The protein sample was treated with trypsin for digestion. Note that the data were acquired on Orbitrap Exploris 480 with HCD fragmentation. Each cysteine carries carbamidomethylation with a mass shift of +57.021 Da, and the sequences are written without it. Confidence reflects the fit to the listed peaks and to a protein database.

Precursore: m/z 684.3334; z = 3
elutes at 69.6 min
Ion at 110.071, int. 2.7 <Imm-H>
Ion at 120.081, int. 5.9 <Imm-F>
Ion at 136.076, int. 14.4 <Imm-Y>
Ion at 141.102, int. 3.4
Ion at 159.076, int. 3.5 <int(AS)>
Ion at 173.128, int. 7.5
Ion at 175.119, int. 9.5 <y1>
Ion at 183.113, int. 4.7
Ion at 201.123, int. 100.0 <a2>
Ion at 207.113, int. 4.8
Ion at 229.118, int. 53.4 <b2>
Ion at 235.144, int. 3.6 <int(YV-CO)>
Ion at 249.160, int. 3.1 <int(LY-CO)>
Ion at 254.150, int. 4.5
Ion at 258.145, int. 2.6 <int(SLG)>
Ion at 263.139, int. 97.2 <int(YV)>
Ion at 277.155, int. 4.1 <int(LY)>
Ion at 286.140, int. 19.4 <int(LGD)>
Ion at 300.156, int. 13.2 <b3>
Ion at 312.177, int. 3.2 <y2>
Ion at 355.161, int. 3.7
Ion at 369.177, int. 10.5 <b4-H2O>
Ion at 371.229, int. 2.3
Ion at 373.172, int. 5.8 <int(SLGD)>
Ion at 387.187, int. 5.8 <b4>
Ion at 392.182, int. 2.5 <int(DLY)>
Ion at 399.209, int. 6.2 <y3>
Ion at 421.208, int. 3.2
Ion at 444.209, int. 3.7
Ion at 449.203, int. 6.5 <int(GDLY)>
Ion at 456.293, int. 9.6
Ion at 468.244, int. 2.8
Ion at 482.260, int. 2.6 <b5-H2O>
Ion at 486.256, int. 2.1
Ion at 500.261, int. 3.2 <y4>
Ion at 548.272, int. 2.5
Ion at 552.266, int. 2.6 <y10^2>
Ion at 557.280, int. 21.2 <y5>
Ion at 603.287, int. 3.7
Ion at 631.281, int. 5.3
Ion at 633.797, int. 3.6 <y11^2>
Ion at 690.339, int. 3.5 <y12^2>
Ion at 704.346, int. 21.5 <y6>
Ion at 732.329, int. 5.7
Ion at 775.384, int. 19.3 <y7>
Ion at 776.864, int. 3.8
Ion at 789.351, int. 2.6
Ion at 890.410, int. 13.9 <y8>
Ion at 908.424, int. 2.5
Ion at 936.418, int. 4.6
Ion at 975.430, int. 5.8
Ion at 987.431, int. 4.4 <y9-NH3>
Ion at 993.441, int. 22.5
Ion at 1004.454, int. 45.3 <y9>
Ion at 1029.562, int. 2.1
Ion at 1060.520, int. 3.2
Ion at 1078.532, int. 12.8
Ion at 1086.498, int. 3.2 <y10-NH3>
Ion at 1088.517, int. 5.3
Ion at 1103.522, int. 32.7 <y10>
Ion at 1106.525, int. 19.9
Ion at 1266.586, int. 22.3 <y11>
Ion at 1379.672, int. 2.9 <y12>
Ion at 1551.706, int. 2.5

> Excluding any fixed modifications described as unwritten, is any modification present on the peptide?
No, none.

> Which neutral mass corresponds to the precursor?
From (m/z − 1.00728) × 3 we get 2049.978 Da.

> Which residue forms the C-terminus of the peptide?
R (arginine).

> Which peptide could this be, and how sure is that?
{"DLASLGDLYVNDAFGTSHR": "high, 99%"}